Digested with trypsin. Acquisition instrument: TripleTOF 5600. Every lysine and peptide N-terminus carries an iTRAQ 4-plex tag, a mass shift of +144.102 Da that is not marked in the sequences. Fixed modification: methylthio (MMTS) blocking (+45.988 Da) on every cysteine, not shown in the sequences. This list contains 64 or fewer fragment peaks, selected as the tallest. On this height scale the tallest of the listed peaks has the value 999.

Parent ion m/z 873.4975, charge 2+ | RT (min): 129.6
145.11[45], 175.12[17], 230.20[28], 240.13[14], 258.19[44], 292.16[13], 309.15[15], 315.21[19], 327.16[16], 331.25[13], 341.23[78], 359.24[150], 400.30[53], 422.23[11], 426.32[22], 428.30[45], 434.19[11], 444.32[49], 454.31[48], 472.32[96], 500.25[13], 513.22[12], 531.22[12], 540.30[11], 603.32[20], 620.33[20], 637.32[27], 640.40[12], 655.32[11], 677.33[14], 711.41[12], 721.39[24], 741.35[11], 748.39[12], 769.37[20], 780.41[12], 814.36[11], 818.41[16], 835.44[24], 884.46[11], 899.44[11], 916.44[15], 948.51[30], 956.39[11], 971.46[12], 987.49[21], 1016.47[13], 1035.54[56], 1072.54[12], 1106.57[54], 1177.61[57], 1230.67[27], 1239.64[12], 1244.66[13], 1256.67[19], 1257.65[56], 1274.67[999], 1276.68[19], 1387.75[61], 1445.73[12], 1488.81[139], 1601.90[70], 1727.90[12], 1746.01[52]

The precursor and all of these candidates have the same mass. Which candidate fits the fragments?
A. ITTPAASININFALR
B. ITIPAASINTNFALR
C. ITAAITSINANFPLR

Answer: B (ITIPAASINTNFALR). Matched fragment ions of the b and y series: 5 for A, 12 for B and 5 for C.

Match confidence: secure
Interpreted peaks: 175.12 -> y1; 230.20 -> a1; 240.13 -> internal PAA; 258.19 -> b1; 327.16 -> internal PAAS; 331.25 -> a2; 341.23 -> b2-H2O; 359.24 -> b2; 444.32 -> a3; 454.31 -> b3-H2O; 472.32 -> b3; 603.32 -> y5-NH3; 640.40 -> b5; 721.39 -> y6; 818.41 -> y7-NH3; 835.44 -> y7; 948.51 -> y8; 1035.54 -> y9; 1106.57 -> y10; 1177.61 -> y11; 1256.67 -> y12-H2O; 1257.65 -> y12-NH3; 1274.67 -> y12; 1387.75 -> b12; 1488.81 -> y14